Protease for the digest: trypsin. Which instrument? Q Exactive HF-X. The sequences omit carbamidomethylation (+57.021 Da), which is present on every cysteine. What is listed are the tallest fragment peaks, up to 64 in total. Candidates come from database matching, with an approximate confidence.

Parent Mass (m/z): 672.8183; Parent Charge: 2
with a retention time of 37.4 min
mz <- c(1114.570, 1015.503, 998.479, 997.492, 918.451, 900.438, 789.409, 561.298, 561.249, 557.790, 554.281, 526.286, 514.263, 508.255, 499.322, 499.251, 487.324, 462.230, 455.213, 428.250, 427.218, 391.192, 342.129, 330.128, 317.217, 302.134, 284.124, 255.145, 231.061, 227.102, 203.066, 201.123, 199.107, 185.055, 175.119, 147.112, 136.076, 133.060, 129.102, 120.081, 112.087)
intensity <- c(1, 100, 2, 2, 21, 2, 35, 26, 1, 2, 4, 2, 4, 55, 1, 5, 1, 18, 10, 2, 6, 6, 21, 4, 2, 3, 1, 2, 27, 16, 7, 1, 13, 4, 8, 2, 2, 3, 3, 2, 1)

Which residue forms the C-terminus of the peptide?
The residue is arginine (R).

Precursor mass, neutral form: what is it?
1343.622 Da, which is the difference m/z − 1.00728 multiplied by 2.

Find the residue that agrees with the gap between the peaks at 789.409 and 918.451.
That is a gap of 129.042, so it matches glutamate (E) (residue mass 129.043).

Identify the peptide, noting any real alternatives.
- DDVPEDIVASER [99%]

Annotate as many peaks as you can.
{"immonium R-NH3": 112.09, "y1": 175.12, "internal PE-CO": 199.11, "a2": 203.07, "internal PE": 227.10, "b2": 231.06, "a3": 302.13, "b3": 330.13, "internal PED": 342.13, "y3": 391.19, "internal PEDI": 455.21, "y4": 462.23, "y9-H2O++": 499.25, "y9++": 508.26, "internal PEDIV": 554.28, "y10++": 557.79, "y5": 561.30, "y7": 789.41, "y8-H2O": 900.44, "y8": 918.45, "y9-H2O": 997.49, "y9-NH3": 998.48, "y9": 1015.50, "y10": 1114.57}